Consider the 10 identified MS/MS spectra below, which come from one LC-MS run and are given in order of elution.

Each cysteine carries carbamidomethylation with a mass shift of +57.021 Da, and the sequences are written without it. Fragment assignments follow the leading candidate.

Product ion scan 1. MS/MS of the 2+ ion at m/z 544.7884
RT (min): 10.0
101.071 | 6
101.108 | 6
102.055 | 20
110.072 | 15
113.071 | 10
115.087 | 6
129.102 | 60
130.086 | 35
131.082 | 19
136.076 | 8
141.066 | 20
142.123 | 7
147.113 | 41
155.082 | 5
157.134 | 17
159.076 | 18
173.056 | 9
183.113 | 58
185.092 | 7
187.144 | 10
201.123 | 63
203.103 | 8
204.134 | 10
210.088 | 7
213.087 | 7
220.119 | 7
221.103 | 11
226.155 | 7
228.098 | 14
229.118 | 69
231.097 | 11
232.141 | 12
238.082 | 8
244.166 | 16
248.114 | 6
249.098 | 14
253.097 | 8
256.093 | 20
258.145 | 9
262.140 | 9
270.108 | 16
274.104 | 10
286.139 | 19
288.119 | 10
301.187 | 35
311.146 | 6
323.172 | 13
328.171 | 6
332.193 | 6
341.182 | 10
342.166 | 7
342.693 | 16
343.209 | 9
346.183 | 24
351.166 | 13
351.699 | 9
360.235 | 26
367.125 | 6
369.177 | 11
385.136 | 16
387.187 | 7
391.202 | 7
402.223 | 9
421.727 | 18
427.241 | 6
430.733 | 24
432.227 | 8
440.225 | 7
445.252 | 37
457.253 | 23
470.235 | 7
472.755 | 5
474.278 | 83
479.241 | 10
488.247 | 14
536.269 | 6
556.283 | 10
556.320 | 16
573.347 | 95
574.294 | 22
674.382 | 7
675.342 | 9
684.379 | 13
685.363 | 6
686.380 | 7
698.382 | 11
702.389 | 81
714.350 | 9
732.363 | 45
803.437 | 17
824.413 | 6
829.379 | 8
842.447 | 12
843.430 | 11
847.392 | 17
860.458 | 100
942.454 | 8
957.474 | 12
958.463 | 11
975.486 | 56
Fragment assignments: y1 (147.113), y3 (360.235), y4 (474.278), y5 (573.347), y6 (702.389), y6++ (351.699), y7 (803.437), y7++ (402.223), y8 (860.458), y8++ (430.733), y9 (975.486), y9++ (488.247), b2 (229.118), b3 (286.139), b4 (387.187), y1-H2O (129.102), y1-NH3 (130.086), y3-NH3 (343.209), y4-NH3 (457.253), y5-NH3 (556.320), y6-H2O (684.379), y6-NH3 (685.363), y6-H2O++ (342.693), y8-H2O (842.447), y8-NH3 (843.430), y8-H2O++ (421.727), y9-H2O (957.474), y9-NH3 (958.463), y9-H2O++ (479.241), b4-H2O (369.177), a2 (201.123), a3 (258.145), p-NH3++ (536.269), int GT-CO (131.082), int GT-H2O (141.066), int GT (159.076), int DG (173.056), int TE-CO (203.103), int TE-H2O (213.087), int TE (231.097), int DGT-H2O (256.093), int GTE-H2O (270.108), int DGT (274.104), int GTE (288.119), int NGR (328.171), int VNGR (427.241), immonium K (101.108), immonium E (102.055)
Top candidate: LDGTEVNGRK
How sure: 99%

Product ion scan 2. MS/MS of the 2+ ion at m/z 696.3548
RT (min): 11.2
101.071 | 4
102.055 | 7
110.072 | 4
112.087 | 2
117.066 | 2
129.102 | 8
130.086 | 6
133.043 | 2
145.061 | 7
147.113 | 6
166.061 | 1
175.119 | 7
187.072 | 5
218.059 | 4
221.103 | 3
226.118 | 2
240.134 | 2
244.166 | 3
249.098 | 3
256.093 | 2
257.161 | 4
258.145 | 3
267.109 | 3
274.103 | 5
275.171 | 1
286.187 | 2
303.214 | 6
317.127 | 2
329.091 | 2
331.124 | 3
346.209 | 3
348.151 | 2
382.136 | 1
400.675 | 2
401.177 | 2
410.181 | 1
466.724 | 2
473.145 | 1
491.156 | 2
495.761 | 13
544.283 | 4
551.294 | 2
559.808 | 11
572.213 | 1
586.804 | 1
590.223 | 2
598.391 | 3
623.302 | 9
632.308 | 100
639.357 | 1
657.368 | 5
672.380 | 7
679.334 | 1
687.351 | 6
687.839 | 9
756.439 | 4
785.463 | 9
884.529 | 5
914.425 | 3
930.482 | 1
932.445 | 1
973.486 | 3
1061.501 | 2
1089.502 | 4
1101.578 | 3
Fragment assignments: y1 (147.113), y2 (303.214), y9++ (559.808), b2 (145.061), b3 (274.103), b4 (331.124), b5 (491.156), b6 (590.223), b10 (1089.502), b11++ (623.302), y1-H2O (129.102), y1-NH3 (130.086), y2-NH3 (286.187), y5-NH3 (672.380), y6-NH3 (785.463), y7-NH3 (884.529), y9-NH3 (1101.578), y9-NH3++ (551.294), b3-H2O (256.093), b5-H2O (473.145), b6-H2O (572.213), a2 (117.066), a10 (1061.501), p-H2O++ (687.351), p-NH3++ (687.839), int GCV (317.127), immonium E (102.055), immonium R-NH3 (112.087), immonium C(cam) (133.043)
Top candidate: SGEGCVITRERK
How sure: 99%

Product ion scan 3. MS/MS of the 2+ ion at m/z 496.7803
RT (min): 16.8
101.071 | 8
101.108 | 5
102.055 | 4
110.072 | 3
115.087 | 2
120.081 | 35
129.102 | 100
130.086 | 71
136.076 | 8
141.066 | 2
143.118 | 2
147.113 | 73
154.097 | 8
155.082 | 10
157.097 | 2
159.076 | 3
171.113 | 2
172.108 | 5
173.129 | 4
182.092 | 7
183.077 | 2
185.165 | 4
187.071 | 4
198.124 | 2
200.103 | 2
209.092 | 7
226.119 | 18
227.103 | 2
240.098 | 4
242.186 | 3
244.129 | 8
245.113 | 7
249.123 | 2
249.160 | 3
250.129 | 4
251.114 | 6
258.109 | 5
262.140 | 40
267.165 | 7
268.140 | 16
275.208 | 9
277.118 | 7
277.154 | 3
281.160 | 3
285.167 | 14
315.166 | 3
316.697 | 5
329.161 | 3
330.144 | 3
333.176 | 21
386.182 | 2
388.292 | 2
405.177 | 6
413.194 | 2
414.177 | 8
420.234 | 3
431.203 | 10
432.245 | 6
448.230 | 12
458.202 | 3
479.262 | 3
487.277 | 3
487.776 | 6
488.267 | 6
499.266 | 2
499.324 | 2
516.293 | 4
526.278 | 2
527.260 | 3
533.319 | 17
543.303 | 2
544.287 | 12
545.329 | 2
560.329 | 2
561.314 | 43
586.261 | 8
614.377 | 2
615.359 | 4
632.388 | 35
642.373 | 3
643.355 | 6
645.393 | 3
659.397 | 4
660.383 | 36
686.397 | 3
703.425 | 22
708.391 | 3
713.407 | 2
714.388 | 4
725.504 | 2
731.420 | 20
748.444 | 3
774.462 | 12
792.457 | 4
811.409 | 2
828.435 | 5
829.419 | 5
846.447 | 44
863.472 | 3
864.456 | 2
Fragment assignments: y1 (147.113), y2 (262.140), y3 (333.176), y4 (432.245), y5 (545.329), y6 (708.391), b2 (285.167), b3 (448.230), b4 (561.314), b4++ (281.160), b5 (660.383), b6 (731.420), b7 (846.447), y1-H2O (129.102), y1-NH3 (130.086), y2-H2O (244.129), y2-NH3 (245.113), y3-H2O (315.166), b2-NH3 (268.140), b3-NH3 (431.203), b4-H2O (543.303), b4-NH3 (544.287), b5-H2O (642.373), b5-NH3 (643.355), b6-H2O (713.407), b6-NH3 (714.388), b7-H2O (828.435), b7-NH3 (829.419), a1 (101.071), a3 (420.234), a4 (533.319), a5 (632.388), a6 (703.425), p-H2O++ (487.776), p-NH3++ (488.267), int VA-CO (143.118), int AD-CO (159.076), int VA (171.113), int AD (187.071), int YL-CO (249.160), int YL (277.154), immonium K (101.108), immonium Y (136.076)
Top candidate: QRYLVADK
How sure: 99%

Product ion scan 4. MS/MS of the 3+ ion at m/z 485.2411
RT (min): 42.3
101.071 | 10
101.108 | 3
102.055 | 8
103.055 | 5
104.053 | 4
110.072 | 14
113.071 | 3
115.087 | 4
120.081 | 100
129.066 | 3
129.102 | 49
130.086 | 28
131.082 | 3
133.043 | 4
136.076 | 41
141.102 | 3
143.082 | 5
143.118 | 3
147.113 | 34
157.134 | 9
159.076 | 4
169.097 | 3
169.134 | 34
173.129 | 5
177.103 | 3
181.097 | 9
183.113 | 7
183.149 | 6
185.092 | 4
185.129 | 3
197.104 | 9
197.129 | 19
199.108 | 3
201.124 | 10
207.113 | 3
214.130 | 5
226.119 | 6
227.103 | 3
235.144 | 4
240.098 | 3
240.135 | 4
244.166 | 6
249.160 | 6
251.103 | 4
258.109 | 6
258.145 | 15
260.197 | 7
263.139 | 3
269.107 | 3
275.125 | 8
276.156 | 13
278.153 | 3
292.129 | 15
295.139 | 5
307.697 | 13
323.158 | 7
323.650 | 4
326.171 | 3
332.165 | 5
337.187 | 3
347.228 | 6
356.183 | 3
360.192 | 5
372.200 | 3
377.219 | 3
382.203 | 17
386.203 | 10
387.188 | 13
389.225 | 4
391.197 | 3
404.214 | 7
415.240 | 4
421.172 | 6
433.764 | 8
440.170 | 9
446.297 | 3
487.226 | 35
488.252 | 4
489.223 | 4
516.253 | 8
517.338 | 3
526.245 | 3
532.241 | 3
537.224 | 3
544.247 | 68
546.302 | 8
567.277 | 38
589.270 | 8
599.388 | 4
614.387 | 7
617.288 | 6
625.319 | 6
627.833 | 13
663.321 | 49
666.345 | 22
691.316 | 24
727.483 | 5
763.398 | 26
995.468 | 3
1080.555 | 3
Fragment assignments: y1 (147.113), y2 (276.156), y3 (404.214), y4 (567.277), y5 (666.345), y6 (763.398), y6++ (382.203), b2 (214.130), b4 (372.200), b5 (487.226), b6 (544.247), b7 (691.316), y1-H2O (129.102), y1-NH3 (130.086), y2-H2O (258.145), y3-H2O (386.203), y3-NH3 (387.188), b2-NH3 (197.104), a6 (516.253), a7 (663.321), int AS-CO (131.082), int AS (159.076), int PV-CO (169.134), int PV (197.129), int VY-CO (235.144), int QE-H2O (240.098), int QE (258.109), int VY (263.139), int YQ (292.129), int PVY (360.192), int VYQ (391.197), int YQE (421.172), int PVYQ (488.252), immonium Q (101.071), immonium K (101.108), immonium E (102.055), immonium F (120.081), immonium Y (136.076)
Top candidate: GRASDGFPVYQEK
How sure: 99%

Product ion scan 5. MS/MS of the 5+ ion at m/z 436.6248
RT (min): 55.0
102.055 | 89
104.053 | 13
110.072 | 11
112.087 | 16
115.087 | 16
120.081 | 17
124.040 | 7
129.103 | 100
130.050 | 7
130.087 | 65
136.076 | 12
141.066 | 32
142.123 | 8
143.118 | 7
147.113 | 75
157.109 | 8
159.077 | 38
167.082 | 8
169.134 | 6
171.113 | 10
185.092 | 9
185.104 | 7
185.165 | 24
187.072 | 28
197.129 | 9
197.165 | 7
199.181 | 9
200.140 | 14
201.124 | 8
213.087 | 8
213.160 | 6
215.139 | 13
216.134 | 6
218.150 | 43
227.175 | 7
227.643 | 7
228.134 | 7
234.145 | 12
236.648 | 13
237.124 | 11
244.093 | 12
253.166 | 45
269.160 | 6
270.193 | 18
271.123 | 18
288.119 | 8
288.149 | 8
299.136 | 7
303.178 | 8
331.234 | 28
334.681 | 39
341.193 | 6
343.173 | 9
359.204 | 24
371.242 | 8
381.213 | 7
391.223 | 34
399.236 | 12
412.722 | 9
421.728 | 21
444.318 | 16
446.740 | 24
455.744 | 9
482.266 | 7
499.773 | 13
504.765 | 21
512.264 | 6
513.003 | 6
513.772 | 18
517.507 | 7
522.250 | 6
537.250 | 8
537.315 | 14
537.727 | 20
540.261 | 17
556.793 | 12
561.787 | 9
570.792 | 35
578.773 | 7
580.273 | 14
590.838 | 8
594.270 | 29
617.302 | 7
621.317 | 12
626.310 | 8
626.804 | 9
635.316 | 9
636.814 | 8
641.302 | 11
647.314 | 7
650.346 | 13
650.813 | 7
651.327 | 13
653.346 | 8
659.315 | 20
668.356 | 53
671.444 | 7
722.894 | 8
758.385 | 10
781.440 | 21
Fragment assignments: y1 (147.113), y2 (234.145), y3 (381.213), y4 (537.315), y4++ (269.160), y5 (668.356), y5++ (334.681), y6 (781.440), y6++ (391.223), y7++ (455.744), b2 (270.193), b3 (399.236), b7++ (421.728), b9++ (513.772), b10++ (570.792), b11++ (635.316), y1-H2O (129.103), y1-NH3 (130.087), y2-H2O (216.134), y5-H2O (650.346), y5-NH3 (651.327), y7-H2O++ (446.740), b2-NH3 (253.166), b7-H2O++ (412.722), b9-H2O++ (504.765), b10-H2O++ (561.787), b11-H2O++ (626.310), b11-NH3++ (626.804), a3 (371.242), int ETG (288.119), int PSN (299.136), int RPS (341.193), int GER (343.173), int MRFS (522.250), immonium E (102.055), immonium M (104.053), immonium R-NH3 (112.087), immonium F (120.081)
Top candidate: IRETGERPSNEEIMRFSK
How sure: 99%

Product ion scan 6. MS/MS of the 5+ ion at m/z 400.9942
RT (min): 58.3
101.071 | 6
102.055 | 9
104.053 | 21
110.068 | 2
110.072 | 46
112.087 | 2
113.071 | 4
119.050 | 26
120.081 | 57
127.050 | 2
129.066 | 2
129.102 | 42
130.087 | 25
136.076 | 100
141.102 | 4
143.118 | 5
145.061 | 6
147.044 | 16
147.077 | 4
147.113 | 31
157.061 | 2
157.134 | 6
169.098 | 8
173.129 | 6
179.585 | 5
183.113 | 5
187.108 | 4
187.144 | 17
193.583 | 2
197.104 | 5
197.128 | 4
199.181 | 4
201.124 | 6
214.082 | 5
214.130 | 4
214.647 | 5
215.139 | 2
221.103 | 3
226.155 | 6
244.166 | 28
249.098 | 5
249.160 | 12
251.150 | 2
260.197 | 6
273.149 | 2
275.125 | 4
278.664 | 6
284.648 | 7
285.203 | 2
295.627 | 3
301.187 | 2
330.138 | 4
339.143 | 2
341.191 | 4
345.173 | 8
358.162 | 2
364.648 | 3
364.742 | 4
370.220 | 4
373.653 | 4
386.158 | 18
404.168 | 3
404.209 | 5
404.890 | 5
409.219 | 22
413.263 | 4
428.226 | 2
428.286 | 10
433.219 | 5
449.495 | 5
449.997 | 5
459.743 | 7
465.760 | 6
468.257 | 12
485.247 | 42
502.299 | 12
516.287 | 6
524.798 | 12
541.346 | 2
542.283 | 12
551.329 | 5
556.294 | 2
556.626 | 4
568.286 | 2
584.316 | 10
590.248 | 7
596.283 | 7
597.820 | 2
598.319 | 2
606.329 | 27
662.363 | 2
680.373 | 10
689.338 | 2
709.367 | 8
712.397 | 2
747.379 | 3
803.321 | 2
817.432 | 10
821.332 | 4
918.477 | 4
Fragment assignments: y1 (147.113), y4 (551.329), y5 (680.373), y6 (817.432), y6++ (409.219), y6+++ (273.149), y7++ (465.760), y8++ (516.287), b3 (404.168), y1-H2O (129.102), y1-NH3 (130.087), y5-H2O (662.363), b2-H2O (249.098), b3-H2O (386.158), b3-H2O++ (193.583), b5-H2O (590.248), b5-H2O++ (295.627), b6-H2O++ (339.143), b8-H2O (821.332), a1 (102.055), int ERF (433.219), immonium M (104.053), immonium H (110.072), immonium R-NH3 (112.087), immonium F (120.081)
Top candidate: EHHFGSSGMTLHERFTK
How sure: 90%

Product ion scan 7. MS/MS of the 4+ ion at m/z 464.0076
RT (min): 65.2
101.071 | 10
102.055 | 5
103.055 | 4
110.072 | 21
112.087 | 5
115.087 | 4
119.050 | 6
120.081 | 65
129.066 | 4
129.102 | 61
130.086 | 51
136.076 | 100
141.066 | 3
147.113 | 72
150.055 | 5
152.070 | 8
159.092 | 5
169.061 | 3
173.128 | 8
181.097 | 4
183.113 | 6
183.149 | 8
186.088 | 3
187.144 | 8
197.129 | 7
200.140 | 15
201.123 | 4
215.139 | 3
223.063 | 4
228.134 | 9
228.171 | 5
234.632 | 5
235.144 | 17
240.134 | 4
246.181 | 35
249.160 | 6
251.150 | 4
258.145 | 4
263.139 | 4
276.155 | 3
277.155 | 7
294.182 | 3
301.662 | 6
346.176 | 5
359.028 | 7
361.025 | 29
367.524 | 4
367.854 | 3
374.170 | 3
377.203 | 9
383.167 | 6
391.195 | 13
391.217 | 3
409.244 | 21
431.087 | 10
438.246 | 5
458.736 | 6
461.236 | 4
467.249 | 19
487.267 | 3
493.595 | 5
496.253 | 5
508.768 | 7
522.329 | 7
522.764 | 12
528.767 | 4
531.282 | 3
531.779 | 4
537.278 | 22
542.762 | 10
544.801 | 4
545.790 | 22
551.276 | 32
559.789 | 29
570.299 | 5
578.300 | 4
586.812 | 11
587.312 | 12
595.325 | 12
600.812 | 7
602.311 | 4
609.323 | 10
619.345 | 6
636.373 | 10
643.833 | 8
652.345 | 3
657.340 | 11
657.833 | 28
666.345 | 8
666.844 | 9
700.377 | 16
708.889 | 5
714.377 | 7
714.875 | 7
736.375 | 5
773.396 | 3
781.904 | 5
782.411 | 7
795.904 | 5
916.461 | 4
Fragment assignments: y1 (147.113), y2 (246.181), y3 (409.244), y4 (522.329), y5 (636.373), b7++ (467.249), b8++ (531.282), b9++ (559.789), b10++ (609.323), b11++ (666.345), y1-H2O (129.102), y1-NH3 (130.086), y2-H2O (228.171), y5-NH3 (619.345), b3-NH3 (383.167), b4-NH3 (496.253), b6-NH3++ (377.203), b7-NH3 (916.461), b7-NH3++ (458.736), b8-NH3++ (522.764), b9-NH3++ (551.276), b10-NH3++ (600.812), b11-H2O++ (657.340), b11-NH3++ (657.833), b12-NH3++ (714.377), b13-NH3++ (795.904), a1 (101.071), int QG (186.088), int IT-CO (187.144), int IT-H2O (197.129), int NL-CO (200.140), int IT (215.139), int NL (228.134), int YV-CO (235.144), int LY-CO (249.160), int YV (263.139), int LY (277.155), int NLY (391.195), immonium R-NH3 (112.087), immonium Y (136.076), b8++ isotope (531.779), b11++ isotope (666.844), b12-NH3++ isotope (714.875)
Top candidate: QDRITRYQGVNLYVK
How sure: 99%

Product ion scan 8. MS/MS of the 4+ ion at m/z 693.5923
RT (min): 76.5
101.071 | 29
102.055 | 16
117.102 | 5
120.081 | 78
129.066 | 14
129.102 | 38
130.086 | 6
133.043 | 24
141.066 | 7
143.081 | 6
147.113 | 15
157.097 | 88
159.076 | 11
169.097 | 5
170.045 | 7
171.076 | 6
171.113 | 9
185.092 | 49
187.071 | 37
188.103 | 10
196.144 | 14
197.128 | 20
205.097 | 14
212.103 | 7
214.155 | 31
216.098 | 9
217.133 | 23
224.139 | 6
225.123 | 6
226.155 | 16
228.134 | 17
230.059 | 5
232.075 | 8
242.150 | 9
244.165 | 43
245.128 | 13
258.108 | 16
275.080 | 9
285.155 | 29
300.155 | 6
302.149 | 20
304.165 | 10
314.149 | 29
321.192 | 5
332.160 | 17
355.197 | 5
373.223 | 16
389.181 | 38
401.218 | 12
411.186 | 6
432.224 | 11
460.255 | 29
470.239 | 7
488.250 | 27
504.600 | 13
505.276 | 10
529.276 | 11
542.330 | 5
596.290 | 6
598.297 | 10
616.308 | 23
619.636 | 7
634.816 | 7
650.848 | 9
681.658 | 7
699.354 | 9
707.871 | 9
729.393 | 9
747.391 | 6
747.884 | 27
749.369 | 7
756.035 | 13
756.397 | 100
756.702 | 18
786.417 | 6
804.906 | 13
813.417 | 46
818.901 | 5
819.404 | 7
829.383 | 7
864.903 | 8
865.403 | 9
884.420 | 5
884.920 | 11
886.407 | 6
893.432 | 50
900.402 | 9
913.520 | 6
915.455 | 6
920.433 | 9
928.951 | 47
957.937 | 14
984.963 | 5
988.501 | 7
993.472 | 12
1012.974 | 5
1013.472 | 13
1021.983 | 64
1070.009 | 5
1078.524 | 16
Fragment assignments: y1 (147.113), y2 (244.165), y5 (542.330), y9 (913.520), y12++ (650.848), y13++ (707.871), y14++ (756.397), y14+++ (504.600), y15++ (813.417), y16++ (893.432), y17++ (928.951), y17+++ (619.636), y18++ (993.472), y19++ (1021.983), y19+++ (681.658), y20++ (1078.524), b2 (185.092), b3 (332.160), b4 (389.181), b5 (488.250), b6 (616.308), b7 (729.393), b8 (786.417), b9 (915.455), y1-H2O (129.102), y1-NH3 (130.086), y2-H2O (226.155), y3-NH3 (355.197), y13-NH3++ (699.354), y14-H2O++ (747.391), y14-NH3++ (747.884), y15-NH3++ (804.906), y16-H2O++ (884.420), y16-NH3++ (884.920), y17-NH3++ (920.433), y18-NH3++ (984.963), y19-H2O++ (1012.974), y19-NH3++ (1013.472), y20-NH3++ (1070.009), b3-H2O (314.149), b5-H2O (470.239), b6-H2O (598.297), a2 (157.097), a3 (304.165), a5 (460.255), int AS-H2O (141.066), int AS (159.076), int IG (171.113), int GE (187.071), int FG (205.097), int NP (212.103), int QI-CO (214.155), int ASG (216.098), int PF-CO (217.133), int VQ (228.134), int AC (232.075), int QI (242.150), int PF (245.128), int GEA (258.108), int CN (275.080), int GVQ (285.155), int IGE (300.155), int PFG (302.149), int PFGV (401.218), int FGVQ (432.224), int PFGVQ (529.276), immonium Q (101.071), immonium E (102.055), immonium F (120.081), immonium C(cam) (133.043)
Top candidate: SPFGVQIGEACNPNACRASGRGLQPK
How sure: 98%

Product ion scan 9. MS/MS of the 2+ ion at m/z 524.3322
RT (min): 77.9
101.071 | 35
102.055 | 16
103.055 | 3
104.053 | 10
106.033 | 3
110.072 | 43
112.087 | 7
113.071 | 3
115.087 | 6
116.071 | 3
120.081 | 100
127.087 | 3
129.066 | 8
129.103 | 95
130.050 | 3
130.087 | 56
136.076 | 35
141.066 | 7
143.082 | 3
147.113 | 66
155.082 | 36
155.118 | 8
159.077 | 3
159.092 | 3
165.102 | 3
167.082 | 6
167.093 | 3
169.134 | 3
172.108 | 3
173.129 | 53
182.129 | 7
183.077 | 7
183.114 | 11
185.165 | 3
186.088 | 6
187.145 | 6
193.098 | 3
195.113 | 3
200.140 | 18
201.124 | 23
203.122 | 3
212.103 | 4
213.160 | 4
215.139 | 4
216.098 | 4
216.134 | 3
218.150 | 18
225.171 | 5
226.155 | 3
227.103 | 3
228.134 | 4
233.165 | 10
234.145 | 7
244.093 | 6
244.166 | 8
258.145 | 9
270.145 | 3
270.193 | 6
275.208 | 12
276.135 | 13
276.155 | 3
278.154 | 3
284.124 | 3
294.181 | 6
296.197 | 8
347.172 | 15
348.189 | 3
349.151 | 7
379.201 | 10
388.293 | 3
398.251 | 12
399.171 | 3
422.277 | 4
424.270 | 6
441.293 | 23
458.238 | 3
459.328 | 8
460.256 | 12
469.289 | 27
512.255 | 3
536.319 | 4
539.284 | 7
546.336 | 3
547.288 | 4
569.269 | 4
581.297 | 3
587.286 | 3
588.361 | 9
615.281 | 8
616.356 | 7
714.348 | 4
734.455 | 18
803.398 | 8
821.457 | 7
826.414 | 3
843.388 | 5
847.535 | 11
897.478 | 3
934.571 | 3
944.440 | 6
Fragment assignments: y1 (147.113), y2 (275.208), y3 (388.293), y4 (459.328), y6 (734.455), y7 (847.535), y7++ (424.270), y8 (934.571), b2 (201.124), y1-H2O (129.103), y1-NH3 (130.087), b2-H2O (183.114), b3-H2O (296.197), a2 (173.129), int FQA (347.172), int SLF (348.189), int LFQA (460.256), immonium Q (101.071), immonium F (120.081)
Top candidate: LSLFQAIKK
How sure: 99%

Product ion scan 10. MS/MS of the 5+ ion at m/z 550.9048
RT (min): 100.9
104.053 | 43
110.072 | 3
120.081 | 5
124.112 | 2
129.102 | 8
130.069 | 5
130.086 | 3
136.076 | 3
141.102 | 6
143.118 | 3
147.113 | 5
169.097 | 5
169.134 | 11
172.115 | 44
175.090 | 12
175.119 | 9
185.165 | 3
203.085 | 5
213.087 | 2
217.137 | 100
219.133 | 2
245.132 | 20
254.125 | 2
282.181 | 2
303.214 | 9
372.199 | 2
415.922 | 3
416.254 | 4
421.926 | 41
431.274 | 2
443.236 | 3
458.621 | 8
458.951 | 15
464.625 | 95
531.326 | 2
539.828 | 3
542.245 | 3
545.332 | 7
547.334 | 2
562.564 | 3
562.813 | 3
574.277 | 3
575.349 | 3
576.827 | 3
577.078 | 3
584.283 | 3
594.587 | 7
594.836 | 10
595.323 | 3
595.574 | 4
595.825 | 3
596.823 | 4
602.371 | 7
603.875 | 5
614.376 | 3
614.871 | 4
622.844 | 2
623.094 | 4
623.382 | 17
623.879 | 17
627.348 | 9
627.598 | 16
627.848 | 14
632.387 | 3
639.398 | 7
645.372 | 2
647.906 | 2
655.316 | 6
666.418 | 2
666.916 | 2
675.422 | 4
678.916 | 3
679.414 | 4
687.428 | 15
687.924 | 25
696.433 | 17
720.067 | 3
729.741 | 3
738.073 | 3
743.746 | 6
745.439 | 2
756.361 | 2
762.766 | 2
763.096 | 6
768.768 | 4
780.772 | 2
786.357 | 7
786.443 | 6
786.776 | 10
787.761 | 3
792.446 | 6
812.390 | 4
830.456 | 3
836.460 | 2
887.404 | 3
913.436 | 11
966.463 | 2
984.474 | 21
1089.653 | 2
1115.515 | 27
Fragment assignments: y1 (147.113), y2 (303.214), y4 (531.326), y5 (687.428), y11++ (647.906), y12++ (696.433), y12+++ (464.625), y20+++ (768.768), y21+++ (792.446), b2 (245.132), y1-H2O (129.102), y1-NH3 (130.086), y9-NH3++ (547.334), y10-NH3++ (603.875), y11-NH3++ (639.398), y12-NH3++ (687.924), y13-NH3++ (745.439), b15-NH3++ (812.390), a2 (217.137), int PA-CO (141.102), int PA (169.097), int MA-CO (175.090), int MA (203.085), int PD (213.087), int PAL (282.181), int TNR (372.199), int ATNR (443.236), int PDTLD (542.245), immonium M (104.053)
Top candidate: MIMATNRPDTLDPALLRPGRLDRK
How sure: 90%

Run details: The sample is from Mus musculus. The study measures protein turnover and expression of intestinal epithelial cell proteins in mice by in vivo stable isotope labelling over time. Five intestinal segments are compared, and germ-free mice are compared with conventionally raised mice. Digestion protease: trypsin. MS/MS fragmentation: HCD.